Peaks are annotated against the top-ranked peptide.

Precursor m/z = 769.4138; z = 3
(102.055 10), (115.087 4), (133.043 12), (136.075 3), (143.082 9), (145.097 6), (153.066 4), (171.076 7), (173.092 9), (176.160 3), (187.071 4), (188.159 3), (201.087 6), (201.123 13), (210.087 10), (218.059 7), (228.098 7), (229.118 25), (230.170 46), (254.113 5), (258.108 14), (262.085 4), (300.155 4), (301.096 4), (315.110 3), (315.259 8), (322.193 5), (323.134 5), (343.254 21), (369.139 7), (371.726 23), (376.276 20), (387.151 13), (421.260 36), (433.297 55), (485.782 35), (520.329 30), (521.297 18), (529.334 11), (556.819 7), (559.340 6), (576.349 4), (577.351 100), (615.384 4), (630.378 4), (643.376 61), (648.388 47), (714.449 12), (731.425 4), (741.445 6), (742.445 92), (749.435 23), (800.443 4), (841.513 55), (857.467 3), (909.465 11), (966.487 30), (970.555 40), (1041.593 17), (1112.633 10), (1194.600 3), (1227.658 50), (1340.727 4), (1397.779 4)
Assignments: 376.28 (y1 +K[TMT6plex]), 433.30 (y2 +G), 520.33 (y3 +S), 577.35 (y4 +G), 648.39 (y5 +A), 749.44 (y6 +T), 909.47 (y7 +C[Carbamidomethyl]), 966.49 (y8 +G), 1194.60 (y10 +DI), 343.25 (b1 +[TMT6plex]-I), 529.33 (b2 +W), 643.38 (b3 +N), 742.45 (b4 +V), 841.51 (b5 +V), 970.56 (b6 +E), 1041.59 (b7 +A), 1112.63 (b8 +A), 1227.66 (b9 +D), 559.34 (y4-H2O), 630.38 (y5-H2O), 731.43 (y6-H2O), 315.26 (a1), 615.38 (a3), 714.45 (a4), 115.09 (int(AA-CO)), 143.08 (int(AA)), 145.10 (int(TA-CO)), 173.09 (int(TA)), 187.07 (int(AD)), 201.09 (int(EA)), 201.12 (int(VE-CO)), 218.06 (int(GC[Carbamidomethyl])), 229.12 (int(VE)), 258.11 (int(AAD)), 262.09 (int(C[Carbamidomethyl]T)), 300.16 (int(VEA)), 387.15 (int(EAAD)), 102.06 (E immonium), 133.04 (C(cam) immonium), 230.17 (intact tag)
Proposed peptide: [TMT6plex]-IWNVVEAADIGC[Carbamidomethyl]TAGSGK[TMT6plex] (confident)
Formula: C95[13C]8H166N24[15N]2O31S | Calculated mass: 2305.2142 Da | Precursor error: +2.3 ppm | Protein match: Complement C3 (C3, A0A8C0NYP3) | Location: 664-681 | Taxon: Canis lupus | Precursor neutral mass: 2305.220 Da | Residues the ladder does not order: none

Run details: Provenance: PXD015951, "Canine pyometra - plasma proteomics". The sample derives from Canis lupus familiaris. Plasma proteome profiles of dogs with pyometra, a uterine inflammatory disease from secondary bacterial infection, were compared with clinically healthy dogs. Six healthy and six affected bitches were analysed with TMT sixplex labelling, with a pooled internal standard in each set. Experimental condition: material: blood plasma. The digesting enzyme was trypsin. Tandem mass spectra were obtained on Q Exactive Plus.